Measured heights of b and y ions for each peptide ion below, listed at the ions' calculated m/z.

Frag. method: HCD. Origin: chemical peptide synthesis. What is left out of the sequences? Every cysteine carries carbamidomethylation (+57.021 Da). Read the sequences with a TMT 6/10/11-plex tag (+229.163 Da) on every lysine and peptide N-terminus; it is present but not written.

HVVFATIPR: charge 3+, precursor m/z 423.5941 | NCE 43
> 175.1190	13 y1+
> 184.1182	7 b1++
> 233.6524	2 b2++
> 272.1717	20 y2+
> 367.2291	100 b1+
> 385.2558	4 y3+
> 466.2975	36 b2+
> 486.3035	11 y4+
> 557.3406	12 y5+
> 565.3660	7 b3+
> 704.4090	7 y6+

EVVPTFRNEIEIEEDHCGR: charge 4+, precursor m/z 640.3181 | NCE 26
> 175.1190	6 y1+
> 232.1404	8 y2+
> 265.1186	30 y4++
> 322.6321	17 y5++
> 359.2128	9 b1+
> 387.1534	9 y6++
> 392.1711	27 y3+
> 451.6747	8 y7++
> 458.2812	23 b2+
> 508.2167	11 y8++
> 529.2300	35 y4+
> 529.8134	6 b7++
> 557.3496	27 b3+
> 586.8349	5 b8++
> 644.2569	23 y5+
> 651.3562	38 b9++
> 707.8983	24 b10++
> 772.4196	100 b11++
> 773.2995	22 y6+
> 828.9615	24 b12++
> 893.4828	19 b13++
> 902.3421	26 y7+
> 958.0042	5 b14++
> 1001.4578	7 y16++
> 1015.5176	12 b15++
> 1144.4688	5 y9+

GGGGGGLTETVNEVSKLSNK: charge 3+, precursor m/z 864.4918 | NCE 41
> 287.1917	27 b1+
> 344.2131	19 b2+
> 376.2757	65 y1+
> 401.2346	17 b3+
> 458.2561	23 b4+
> 490.3187	39 y2+
> 515.2775	26 b5+
> 524.3500	14 y5++
> 567.8660	27 y6++
> 572.2990	100 b6+
> 577.3507	86 y3+
> 617.4002	24 y7++
> 681.9215	8 y8++
> 685.3831	97 b7+
> 690.4348	59 y4+
> 738.9429	9 y9++
> 786.4307	45 b8+
> 788.4772	8 y10++
> 839.0010	6 y11++
> 915.4733	52 b9+
> 951.5203	11 b16++
> 954.0461	6 y13++
> 1008.0623	6 b17++
> 1016.5210	32 b10+
> 1047.6926	9 y5+
> 1108.5997	6 b19++
> 1115.5895	14 b11+
> 1134.7247	25 y6+
> 1229.6323	19 b12+
> 1233.7931	8 y7+
> 1358.6749	13 b13+
> 1362.8357	3 y8+
> 1457.7434	6 b14+
> 1476.8787	6 y9+